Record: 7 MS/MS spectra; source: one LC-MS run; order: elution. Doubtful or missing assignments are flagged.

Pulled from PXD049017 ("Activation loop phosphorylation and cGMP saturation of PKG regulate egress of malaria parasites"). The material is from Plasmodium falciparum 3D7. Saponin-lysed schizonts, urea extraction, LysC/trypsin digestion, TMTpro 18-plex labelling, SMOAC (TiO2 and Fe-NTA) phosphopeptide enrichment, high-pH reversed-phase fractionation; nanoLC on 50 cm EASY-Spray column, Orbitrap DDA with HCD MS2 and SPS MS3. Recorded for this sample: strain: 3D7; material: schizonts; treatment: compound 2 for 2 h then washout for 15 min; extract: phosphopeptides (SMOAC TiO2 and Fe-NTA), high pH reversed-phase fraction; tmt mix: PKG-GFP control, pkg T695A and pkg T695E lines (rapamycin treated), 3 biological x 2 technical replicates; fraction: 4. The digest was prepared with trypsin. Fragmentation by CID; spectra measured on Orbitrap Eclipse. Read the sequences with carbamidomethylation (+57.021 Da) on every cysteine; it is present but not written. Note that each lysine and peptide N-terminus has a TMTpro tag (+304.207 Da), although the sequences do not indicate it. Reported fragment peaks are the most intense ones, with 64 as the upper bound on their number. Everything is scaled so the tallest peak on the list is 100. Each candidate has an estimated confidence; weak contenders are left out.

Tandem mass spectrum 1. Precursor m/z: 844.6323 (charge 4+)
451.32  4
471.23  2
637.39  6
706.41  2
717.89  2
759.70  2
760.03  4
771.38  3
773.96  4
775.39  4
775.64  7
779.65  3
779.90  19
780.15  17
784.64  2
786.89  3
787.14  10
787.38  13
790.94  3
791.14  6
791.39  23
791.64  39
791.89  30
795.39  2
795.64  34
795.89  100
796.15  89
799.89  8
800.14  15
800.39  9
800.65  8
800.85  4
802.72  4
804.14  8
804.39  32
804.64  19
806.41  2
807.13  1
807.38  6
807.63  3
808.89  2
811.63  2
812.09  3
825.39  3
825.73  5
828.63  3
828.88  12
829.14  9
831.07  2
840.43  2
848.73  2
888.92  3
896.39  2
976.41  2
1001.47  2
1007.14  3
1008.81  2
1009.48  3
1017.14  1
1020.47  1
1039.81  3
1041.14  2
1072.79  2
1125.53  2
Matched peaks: 828.88 precursor-CH4SO++++ M+1 | 829.14 precursor-CH4SO++++ M+2 | 637.39 y3+ | 451.32 y1+ | 760.03 b14+++ M+1 | 828.63 precursor-CH4SO++++ | 888.92 y9++ | 759.70 b14+++ | 706.41 y4-H3PO4+ | 471.23 b5++
Interpretation: M[Oxidation]THNHSNNNNDNMKQS[Phospho]S[Phospho]GEK (good, 85%)
Modifications: oxidation on M1, phosphorylation on S16 and phosphorylation on S17; Molecular formula: C111[13C]21H216N36[15N]6O52P2S2; Mass error: +0.3 ppm; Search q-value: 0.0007; Precursor neutral mass: 3374.500 Da; Stretches of unproven order: M1-H5, S6-D11, N12-K14, Q15-S17, G18-E19

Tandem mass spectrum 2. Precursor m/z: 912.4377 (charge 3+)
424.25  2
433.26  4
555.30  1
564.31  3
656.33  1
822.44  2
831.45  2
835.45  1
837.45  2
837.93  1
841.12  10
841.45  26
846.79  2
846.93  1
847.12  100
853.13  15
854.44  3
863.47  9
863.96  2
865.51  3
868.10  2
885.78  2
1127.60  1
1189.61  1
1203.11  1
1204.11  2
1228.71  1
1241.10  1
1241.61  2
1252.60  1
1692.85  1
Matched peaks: 433.26 y4++ | 564.31 y6++ | 865.51 y4+ | 424.25 y4-H2O++ | 656.33 y8-H3PO4++ | 1228.71 b6-H3PO4+ | 555.30 y6-H2O++ | 1127.60 y6+
Interpretation: HKGNNS[Phospho]S[Phospho]DFDEREK (tentative, 60%)
Precursor neutral mass: 2734.291 Da

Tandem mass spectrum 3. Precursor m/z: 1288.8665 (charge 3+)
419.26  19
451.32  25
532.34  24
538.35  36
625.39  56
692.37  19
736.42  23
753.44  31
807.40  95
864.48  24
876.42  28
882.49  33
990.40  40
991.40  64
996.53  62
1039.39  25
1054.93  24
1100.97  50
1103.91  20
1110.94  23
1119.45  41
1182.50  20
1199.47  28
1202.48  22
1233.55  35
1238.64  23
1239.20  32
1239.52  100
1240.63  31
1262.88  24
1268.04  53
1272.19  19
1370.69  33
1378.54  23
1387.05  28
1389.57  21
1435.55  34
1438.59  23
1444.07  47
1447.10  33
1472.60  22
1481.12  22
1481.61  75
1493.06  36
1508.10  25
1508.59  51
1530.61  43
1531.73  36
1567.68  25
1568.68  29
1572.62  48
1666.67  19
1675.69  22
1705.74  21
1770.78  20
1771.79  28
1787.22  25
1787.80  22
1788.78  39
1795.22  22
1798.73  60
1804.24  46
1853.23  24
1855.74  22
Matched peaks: 807.40 b4+ | 996.53 y6+ | 625.39 y3+ | 990.40 b14-H3PO4++ | 538.35 y2+ | 1233.55 b8-H3PO4+ | 1370.69 y9+ | 882.49 y5+ | 753.44 y4+ | 1568.68 b11-H3PO4+ M+1 | 876.42 b5-H3PO4+ | 451.32 y1+ | 1567.68 b11-H3PO4+ | 1039.39 b14++ | 864.48 y5-H2O+ | 532.34 b2+ | 736.42 y4-NH3+ | 1238.64 y8-H2O+ | 1202.48 b7+ | 692.37 b3+ | 419.26 b1+
Interpretation: NLCDS[Phospho]NNEGNYHCDQECNPYNEQSSK (firm, 99%)
Modifications: phosphorylation on S5; Molecular formula: C140[13C]14H233N42[15N]4O62PS3; Mass error: +0.8 ppm; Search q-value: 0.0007; Precursor neutral mass: 3863.578 Da; Stretches of unproven order: S5-N7, E8-D14, Q15-C17, N18-Y20

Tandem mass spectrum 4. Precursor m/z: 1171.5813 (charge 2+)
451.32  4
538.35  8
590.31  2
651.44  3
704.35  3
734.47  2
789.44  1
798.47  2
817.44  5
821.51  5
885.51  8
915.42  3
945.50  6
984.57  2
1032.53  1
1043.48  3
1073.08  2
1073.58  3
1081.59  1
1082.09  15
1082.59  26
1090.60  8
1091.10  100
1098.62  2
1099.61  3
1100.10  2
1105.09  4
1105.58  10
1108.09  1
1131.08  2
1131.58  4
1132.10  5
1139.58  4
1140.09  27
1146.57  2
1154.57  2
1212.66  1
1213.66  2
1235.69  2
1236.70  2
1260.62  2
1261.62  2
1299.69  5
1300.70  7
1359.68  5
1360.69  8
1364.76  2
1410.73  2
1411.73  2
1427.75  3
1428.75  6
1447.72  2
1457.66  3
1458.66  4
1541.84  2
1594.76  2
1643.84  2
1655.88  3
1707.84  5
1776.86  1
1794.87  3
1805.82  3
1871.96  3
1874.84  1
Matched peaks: 538.35 y2+ | 885.51 y5+ | 1300.70 y9+ M+1 | 945.50 b6-H3PO4+ | 817.44 b5-H3PO4+ | 1299.69 y9+ | 821.51 y5-CH4SO+ | 1359.68 b10-H3PO4+ | 1139.58 precursor-CH4SO++ | 451.32 y1+ | 1458.66 b10+ M+1 | 651.44 y3+ | 704.35 b4-H3PO4+ | 1427.75 y10+ | 1099.61 y7+ M+1 | 1457.66 b10+ | 915.42 b5+ | 1043.48 b6+ | 1098.62 y7+ | 1411.73 y10-NH3+ M+1 | 1261.62 b9-H3PO4+ M+1 | 1236.70 y9-CH4SO+ M+1 | 590.31 b3-H3PO4+ | 1235.69 y9-CH4SO+ | 1146.57 b8-H3PO4+ | 798.47 y4+ | 984.57 y6+ | 1410.73 y10-NH3+ | 1260.62 b9-H3PO4+ | 734.47 y4-CH4SO+ | 1081.59 y7-NH3+ | 1032.53 b7-H3PO4+ | 1212.66 y8+
Interpretation: SS[Phospho]ENIQSNNVSM[Oxidation]ISK (tentative, 55%) / S[Phospho]SENIQSNNVSM[Oxidation]ISK (tentative, 45%)
Precursor neutral mass: 2341.148 Da

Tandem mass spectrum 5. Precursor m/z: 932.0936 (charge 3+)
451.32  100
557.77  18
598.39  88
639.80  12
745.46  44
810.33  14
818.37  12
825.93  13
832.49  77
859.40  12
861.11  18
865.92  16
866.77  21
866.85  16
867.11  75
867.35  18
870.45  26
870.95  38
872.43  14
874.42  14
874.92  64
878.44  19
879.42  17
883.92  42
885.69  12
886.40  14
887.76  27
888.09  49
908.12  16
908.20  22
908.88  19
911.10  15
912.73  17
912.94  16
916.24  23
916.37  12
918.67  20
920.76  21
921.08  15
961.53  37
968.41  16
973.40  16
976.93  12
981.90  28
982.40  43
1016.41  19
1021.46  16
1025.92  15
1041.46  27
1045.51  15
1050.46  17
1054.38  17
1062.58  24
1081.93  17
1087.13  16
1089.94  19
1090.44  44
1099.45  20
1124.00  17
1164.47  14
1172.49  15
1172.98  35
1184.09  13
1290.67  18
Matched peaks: 451.32 y1+ | 598.39 y2+ | 832.49 y4+ | 745.46 y3+ | 1090.44 b15-NH3++ | 982.40 b13++ M+1 | 961.53 y5+ | 1172.98 b16++ M+1 | 981.90 b13++ | 1062.58 y6+ | 1089.94 b15-H2O++ | 1016.41 b14-H2O++ | 1290.67 y8+ | 557.77 b7-H3PO4++ | 867.35 b11++ M+1 | 866.85 b11++ | 1172.49 b16++ | 1045.51 b6+
Interpretation: HM[Oxidation]NEVNS[Phospho]YENNTESFFK (fair, 80%) / HM[Oxidation]NEVNSY[Phospho]ENNTESFFK (speculative, 20%)
Precursor neutral mass: 2793.259 Da

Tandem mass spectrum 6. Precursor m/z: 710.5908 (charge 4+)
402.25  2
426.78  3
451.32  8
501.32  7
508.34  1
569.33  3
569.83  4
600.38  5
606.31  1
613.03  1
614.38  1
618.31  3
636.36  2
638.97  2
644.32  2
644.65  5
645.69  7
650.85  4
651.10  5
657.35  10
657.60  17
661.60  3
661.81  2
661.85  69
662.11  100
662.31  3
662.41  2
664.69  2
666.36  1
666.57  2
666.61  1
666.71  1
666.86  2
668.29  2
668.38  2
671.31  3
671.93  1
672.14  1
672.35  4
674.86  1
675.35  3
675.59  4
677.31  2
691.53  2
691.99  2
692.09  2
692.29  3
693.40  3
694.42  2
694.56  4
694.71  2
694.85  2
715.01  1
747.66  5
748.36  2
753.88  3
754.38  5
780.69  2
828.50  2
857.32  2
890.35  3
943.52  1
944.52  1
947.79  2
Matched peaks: 501.32 y4+ | 600.38 y5+ | 569.83 b5-H3PO4++ M+1 | 569.33 b5-H3PO4++ | 618.31 b5++ | 753.88 y13-H3PO4++ | 426.78 b2++ | 828.50 y7+ | 402.25 y3+ | 944.52 y8+ M+1 | 674.86 b6++ | 943.52 y8+
Interpretation: KDTS[Phospho]DIS[Phospho]HDEDDLVVINR (tentative, 50%) / KDT[Phospho]SDIS[Phospho]HDEDDLVVINR (tentative, 40%)
Precursor neutral mass: 2838.334 Da

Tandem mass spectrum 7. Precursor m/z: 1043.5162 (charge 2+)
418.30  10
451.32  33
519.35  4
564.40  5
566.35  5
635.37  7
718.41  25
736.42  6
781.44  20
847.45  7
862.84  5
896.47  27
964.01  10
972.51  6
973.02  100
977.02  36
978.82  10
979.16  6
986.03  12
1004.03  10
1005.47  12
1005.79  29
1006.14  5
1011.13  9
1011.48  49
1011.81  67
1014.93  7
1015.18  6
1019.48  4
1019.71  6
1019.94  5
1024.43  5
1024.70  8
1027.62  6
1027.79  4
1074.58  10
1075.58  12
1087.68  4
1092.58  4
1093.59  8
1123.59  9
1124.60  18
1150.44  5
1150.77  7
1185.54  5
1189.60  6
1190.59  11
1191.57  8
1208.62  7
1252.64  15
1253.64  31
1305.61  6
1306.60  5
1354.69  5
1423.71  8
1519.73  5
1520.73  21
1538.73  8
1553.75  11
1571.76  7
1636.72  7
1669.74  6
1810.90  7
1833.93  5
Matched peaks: 451.32 y1+ | 896.47 b5+ | 781.44 b4+ | 1252.64 b8+ | 418.30 b1+ | 1123.59 b7+ | 635.37 y3-H3PO4+ | 736.42 y4-H3PO4+ | 566.35 y2+ | 1092.58 y7-H3PO4+ | 519.35 b2+
Interpretation: ITFDDNIETS[Phospho]DK (good, 90%) / ITFDDNIET[Phospho]SDK (speculative, 10%)
Modifications: phosphorylation on S10; Molecular formula: C75[13C]14H143N16[15N]4O34P; Mass error: +0.7 ppm; Precursor neutral mass: 2085.018 Da; Stretches of unproven order: F3-D4, N6-I7, T9-S10